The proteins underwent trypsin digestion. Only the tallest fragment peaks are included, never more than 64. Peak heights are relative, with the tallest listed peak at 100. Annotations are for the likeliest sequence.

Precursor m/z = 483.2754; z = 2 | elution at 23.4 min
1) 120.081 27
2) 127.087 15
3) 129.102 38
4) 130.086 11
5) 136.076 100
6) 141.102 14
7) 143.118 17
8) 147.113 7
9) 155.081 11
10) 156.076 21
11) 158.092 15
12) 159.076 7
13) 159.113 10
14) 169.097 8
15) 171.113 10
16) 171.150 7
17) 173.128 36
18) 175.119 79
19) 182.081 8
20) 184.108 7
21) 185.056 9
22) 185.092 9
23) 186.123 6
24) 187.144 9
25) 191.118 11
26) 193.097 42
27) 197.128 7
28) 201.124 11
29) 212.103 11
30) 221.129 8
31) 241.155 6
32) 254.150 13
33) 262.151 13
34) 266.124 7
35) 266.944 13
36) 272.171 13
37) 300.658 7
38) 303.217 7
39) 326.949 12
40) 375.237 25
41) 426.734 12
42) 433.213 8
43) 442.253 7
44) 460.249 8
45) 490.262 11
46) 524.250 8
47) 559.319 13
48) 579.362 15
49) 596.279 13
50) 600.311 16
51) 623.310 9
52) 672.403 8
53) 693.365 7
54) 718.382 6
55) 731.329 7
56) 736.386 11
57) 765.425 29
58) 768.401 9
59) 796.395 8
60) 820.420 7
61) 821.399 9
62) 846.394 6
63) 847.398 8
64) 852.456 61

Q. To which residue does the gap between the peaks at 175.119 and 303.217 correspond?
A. Here the gap is 128.098, a match for lysine (K) with its residue mass of 128.095.

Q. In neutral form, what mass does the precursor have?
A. Neutral mass: 964.536 Da; formula: (m/z − 1.00728) × 2.

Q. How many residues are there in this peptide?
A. The peptide has 8 residues.

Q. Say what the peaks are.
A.
y1 175.119
y2 303.217
y4 579.362
y6 765.425
y7 852.456
y7++ 426.734
b2 201.124
y1-NH3 158.092
a2 173.128
Imm-Y 136.076

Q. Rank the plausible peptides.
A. ISGEYLKR [fairly high]

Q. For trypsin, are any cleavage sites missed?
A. 1 altogether: after K7.

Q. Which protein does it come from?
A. fructose-bisphosphate aldolase (PTSG_03195, F2U4H7, Salpingoeca rosetta), residues 155 to 162.